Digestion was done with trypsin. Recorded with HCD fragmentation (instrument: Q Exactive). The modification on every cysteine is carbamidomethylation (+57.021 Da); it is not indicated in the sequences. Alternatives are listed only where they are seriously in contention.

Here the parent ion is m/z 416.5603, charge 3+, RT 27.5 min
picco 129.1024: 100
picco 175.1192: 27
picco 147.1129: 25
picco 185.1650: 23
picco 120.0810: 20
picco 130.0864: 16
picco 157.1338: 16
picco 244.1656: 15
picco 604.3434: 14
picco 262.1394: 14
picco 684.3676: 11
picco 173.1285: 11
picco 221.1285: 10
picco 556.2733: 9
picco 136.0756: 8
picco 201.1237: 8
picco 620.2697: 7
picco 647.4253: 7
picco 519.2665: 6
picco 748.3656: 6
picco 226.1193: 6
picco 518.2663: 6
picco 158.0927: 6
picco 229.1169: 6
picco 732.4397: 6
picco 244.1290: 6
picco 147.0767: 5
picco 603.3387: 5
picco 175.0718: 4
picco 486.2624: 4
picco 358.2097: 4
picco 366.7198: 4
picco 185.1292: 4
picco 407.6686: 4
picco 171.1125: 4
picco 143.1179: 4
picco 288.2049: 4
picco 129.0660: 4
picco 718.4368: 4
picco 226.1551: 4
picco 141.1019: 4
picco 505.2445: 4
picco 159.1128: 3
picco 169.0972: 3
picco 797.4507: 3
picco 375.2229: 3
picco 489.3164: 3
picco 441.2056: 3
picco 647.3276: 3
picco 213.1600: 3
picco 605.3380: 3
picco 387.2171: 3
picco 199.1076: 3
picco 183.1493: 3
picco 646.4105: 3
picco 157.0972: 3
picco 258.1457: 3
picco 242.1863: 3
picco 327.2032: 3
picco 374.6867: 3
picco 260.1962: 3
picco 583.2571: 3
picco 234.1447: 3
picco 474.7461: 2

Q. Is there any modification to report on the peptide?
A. Yes, it carries oxidation on M9.

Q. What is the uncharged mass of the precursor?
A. Taking the proton mass 1.00728 off the m/z and then multiplying by 3 gives 1246.659 Da.

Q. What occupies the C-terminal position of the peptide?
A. The residue is lysine (K).

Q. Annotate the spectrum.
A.
147.1129	y1
244.1656	y2
505.2445	y4
620.2697	y5
748.3656	y6
374.6867	y6(2+)
474.7461	y8(2+)
518.2663	y9(2+)
213.1600	b2
129.1024	y1-18
130.0864	y1-17
226.1551	y2-18
327.2032	y3-64
556.2733	y5-64
684.3676	y6-64
797.4507	y7-64
486.2624	y9-64(2+)
185.1650	a2

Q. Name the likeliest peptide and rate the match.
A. LVSSLKDNM[+15.9949]PK 0.98

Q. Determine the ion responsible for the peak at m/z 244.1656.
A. The m/z 244.1656 peak is y2, meaning the last 2 residues (PK), charge 1+.